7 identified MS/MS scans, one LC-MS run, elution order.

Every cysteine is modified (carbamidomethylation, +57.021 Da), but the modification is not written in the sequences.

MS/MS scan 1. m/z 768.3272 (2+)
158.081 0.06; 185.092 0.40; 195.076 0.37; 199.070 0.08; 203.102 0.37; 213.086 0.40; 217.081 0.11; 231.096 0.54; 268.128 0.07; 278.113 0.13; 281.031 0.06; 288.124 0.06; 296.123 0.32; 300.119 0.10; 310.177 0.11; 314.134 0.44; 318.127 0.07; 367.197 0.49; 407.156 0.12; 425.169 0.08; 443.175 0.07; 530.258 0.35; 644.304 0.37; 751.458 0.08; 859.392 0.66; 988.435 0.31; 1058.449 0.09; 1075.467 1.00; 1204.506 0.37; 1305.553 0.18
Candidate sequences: {"ETTESESQNYGYK": "99%"}
Observed mass: 1534.640 Da
Labelled peaks: 199.07 [int ES-H2O], 203.10 [a2], 213.09 [b2-H2O], 217.08 [int ES], 231.10 [b2], 278.11 [int NY], 300.12 [int TES-H2O], 310.18 [y2], 314.13 [b3-H2O], 318.13 [int TES], 367.20 [y3], 443.18 [b4-H2O], 530.26 [y4], 644.30 [y5], 859.39 [y7], 988.44 [y8], 1058.45 [y9-NH3], 1075.47 [y9], 1204.51 [y10], 1305.55 [y11]

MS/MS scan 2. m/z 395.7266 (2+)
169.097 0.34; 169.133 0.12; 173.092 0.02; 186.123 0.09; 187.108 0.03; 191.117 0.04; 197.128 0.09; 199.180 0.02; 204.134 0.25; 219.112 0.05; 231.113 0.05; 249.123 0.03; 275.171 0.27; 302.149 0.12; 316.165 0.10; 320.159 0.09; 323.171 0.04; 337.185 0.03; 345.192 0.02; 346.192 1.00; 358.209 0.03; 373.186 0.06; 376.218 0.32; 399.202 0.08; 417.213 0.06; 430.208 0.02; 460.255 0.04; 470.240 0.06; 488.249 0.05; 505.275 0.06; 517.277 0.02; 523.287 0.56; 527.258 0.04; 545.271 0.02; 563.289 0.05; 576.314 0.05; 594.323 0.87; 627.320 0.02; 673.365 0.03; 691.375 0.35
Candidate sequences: {"VPAFTAGK": "99%"}
Observed mass: 789.439 Da
Labelled peaks: 169.10 [int PA], 169.13 [a2], 173.09 [int TA], 186.12 [y2-H2O], 187.11 [y2-NH3], 191.12 [int AF-CO], 197.13 [b2], 204.13 [y2], 219.11 [int AF], 231.11 [int FT-H2O], 249.12 [int FT], 275.17 [y3], 302.15 [int AFT-H2O], 316.17 [int PAF], 320.16 [int AFT], 337.19 [y7-H2O++], 346.19 [y7++], 358.21 [y4-H2O], 376.22 [y4], 417.21 [int PAFT], 488.25 [int PAFTA], 505.28 [y5-H2O], 523.29 [y5], 545.27 [int PAFTAG], 576.31 [y6-H2O], 594.32 [y6], 673.37 [y7-H2O], 691.38 [y7]

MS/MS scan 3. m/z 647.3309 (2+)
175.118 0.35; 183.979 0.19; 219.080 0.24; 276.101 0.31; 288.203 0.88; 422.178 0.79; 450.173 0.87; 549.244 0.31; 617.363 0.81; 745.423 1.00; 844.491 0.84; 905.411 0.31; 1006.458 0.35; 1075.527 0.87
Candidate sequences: {"(pyro)-QNSHVQSIELR": "99%"}
Observed mass: 1292.647 Da
Labelled peaks: 175.12 [y1], 288.20 [y2], 422.18 [a4], 450.17 [b4], 549.24 [b5], 617.36 [y5], 745.42 [y6], 844.49 [y7], 1006.46 [b9]

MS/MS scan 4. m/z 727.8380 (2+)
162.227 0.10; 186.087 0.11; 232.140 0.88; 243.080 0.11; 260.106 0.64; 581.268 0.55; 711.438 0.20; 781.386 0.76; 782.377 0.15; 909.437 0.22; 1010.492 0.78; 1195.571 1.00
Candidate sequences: {"MQGQTQSISFDGR": "99%"}
Observed mass: 1453.661 Da
Labelled peaks: 186.09 [int QG], 232.14 [y2], 243.08 [b2-NH3], 260.11 [b2], 581.27 [y5], 781.39 [y7], 909.44 [y8], 1010.49 [y9], 1195.57 [y11]

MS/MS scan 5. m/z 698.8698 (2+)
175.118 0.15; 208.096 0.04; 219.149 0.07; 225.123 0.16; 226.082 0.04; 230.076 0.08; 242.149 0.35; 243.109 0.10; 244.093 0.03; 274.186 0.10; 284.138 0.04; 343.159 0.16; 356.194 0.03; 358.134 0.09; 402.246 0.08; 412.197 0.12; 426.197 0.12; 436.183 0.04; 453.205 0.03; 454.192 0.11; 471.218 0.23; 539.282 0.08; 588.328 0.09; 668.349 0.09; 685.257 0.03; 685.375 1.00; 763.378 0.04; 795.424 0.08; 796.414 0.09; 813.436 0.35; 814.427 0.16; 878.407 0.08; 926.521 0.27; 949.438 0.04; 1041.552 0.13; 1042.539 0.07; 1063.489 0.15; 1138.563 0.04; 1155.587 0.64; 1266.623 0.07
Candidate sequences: {"LQNDIQPWQVR": "99%"}
Observed mass: 1395.725 Da
Labelled peaks: 175.12 [y1], 225.12 [b2-NH3], 230.08 [int ND], 242.15 [b2], 243.11 [int QN], 274.19 [y2], 284.14 [int PW], 343.16 [int NDI], 356.19 [b3], 358.13 [int QND], 402.25 [y3], 412.20 [int QPW], 453.21 [b4-H2O], 454.19 [b4-NH3], 471.22 [b4], 588.33 [y4], 668.35 [y5-NH3], 685.38 [y5], 796.41 [y6-NH3], 813.44 [y6], 926.52 [y7], 1041.55 [y8], 1138.56 [y9-NH3], 1155.59 [y9], 1266.62 [y10-NH3]

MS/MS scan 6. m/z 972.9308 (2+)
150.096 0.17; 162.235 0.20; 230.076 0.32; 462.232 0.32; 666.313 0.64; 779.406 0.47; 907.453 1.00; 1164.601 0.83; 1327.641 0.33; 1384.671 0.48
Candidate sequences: {"NDDTDGYSAVQIGFGETR": "90%"}
Observed mass: 1943.847 Da
Labelled peaks: 230.08 [b2], 462.23 [y4], 666.31 [y6], 779.41 [y7], 907.45 [y8], 1164.60 [y11], 1327.64 [y12], 1384.67 [y13]

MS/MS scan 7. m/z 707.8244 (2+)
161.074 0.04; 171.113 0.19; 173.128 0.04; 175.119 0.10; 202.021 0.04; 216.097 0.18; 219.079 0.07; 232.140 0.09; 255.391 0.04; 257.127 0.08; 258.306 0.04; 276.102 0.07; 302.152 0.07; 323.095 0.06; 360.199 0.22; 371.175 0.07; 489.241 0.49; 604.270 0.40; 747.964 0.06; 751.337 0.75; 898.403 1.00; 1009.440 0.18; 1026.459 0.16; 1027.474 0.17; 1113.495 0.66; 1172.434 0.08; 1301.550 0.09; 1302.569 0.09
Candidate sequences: {"LGMSQFFDEQGR": "99%"}
Observed mass: 1413.634 Da
Labelled peaks: 171.11 [b2], 175.12 [y1], 216.10 [int SQ], 219.08 [int MS], 232.14 [y2], 276.10 [int GMS], 302.15 [b3], 360.20 [y3], 371.18 [b4-H2O], 489.24 [y4], 604.27 [y5], 751.34 [y6], 898.40 [y7], 1009.44 [y8-NH3], 1026.46 [y8], 1113.50 [y9], 1301.55 [y11]

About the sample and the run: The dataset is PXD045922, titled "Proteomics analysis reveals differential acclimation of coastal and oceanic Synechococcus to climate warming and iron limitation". Experimental condition: organism: Synechococcus sp; material: cells; medium: Aquil synthetic seawater. Enzyme: trypsin. The mass spectrometer used for acquisition was Q Exactive.